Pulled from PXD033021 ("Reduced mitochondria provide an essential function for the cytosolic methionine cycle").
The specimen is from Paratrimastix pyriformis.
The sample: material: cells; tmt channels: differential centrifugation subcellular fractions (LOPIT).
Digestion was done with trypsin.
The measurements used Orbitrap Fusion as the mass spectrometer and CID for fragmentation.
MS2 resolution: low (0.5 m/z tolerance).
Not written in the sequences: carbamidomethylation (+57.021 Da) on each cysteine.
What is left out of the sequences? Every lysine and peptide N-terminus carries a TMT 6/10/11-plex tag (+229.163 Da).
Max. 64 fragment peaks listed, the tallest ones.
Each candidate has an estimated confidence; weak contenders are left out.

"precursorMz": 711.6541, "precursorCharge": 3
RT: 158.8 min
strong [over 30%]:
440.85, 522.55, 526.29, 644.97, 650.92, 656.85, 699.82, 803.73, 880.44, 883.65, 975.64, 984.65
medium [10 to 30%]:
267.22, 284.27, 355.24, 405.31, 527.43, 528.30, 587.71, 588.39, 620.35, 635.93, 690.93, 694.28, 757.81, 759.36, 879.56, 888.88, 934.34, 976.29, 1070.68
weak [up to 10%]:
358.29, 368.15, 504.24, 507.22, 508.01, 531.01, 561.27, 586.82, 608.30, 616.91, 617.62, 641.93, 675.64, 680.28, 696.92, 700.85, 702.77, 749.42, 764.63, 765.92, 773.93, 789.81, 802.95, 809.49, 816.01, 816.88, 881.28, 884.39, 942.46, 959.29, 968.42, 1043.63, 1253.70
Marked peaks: {"267.22": "y2", "368.15": "y3", "959.29": "y7", "1253.70": "y9", "358.29": "b2", "526.29": "b4", "680.28": "b6", "809.49": "b7", "405.31": "b7++", "880.44": "b8", "440.85": "b8++", "1043.63": "b9", "522.55": "b9++", "587.71": "b10++", "644.97": "b11++", "803.73": "b13++", "883.65": "b14++", "934.34": "b15++", "984.65": "b16++", "942.46": "y7-NH3", "635.93": "b11-H2O++", "975.64": "b16-H2O++", "527.43": "b4 13C", "881.28": "b8 13C"}
Interpretation: GAPAPGEAYMNMWCTTF (probable)
Calculated monoisotopic mass: 2131.9368 Da | Precursor mass error: +1.7 ppm | Share of listed intensity explained: 50% | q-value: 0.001 | Protein match: Uroporphyrinogen-III synthase (PAPYR_9545, A0ABQ8UAR6) | Observed mass: 2131.940 Da